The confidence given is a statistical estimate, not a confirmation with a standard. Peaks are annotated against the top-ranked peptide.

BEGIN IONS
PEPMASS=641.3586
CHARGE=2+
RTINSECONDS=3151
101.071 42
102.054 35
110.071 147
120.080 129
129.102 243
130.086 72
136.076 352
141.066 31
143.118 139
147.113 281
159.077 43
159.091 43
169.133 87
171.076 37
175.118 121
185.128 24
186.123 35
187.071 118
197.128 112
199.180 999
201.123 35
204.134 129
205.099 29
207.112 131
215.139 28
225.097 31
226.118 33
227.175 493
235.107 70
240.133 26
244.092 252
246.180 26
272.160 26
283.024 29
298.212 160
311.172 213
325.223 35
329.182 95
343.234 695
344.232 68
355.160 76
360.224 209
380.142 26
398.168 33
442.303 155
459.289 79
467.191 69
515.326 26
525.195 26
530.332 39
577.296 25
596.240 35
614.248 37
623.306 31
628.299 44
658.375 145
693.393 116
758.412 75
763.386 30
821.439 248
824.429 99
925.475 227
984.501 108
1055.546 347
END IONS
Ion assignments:
- 147.113: y1 +K
- 246.180: y2 +V
- 343.234: y3 +P
- 442.303: y4 +V
- 658.375: y6 +SE
- 821.439: y7 +Y
- 984.501: y8 +Y
- 1055.546: y9 +A
- 227.175: b2 +LI
- 298.212: b3 +A
- 129.102: y1-H2O
- 130.086: y1-NH3
- 325.223: y3-H2O
- 199.180: a2
- 169.133: internal VP-CO
- 185.128: internal IA
- 197.128: internal VP
- 207.112: internal AY-CO
- 235.107: internal AY
- 380.142: internal YSE
- 398.168: internal AYY
- 102.054: imm. E
- 136.076: imm. Y
Peptide: LIAYYSEVPVK, probability 0.99
Monoisotopic mass: 1280.7016 Da
Error: +0.8 ppm
Matched intensity: 61%
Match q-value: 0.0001
From protein: Matrix-remodeling-associated protein 5 (MXRA5, Q9NR99)
Organism: Homo sapiens

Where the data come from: Biological source: Homo sapiens. Recorded for this sample: material: aortic valve leaflet; extract: 4 M guanidine hydrochloride extract (core matrisome), deglycosylated. Enzyme: trypsin. Fragment spectra were generated by HCD and measured on Q Exactive HF.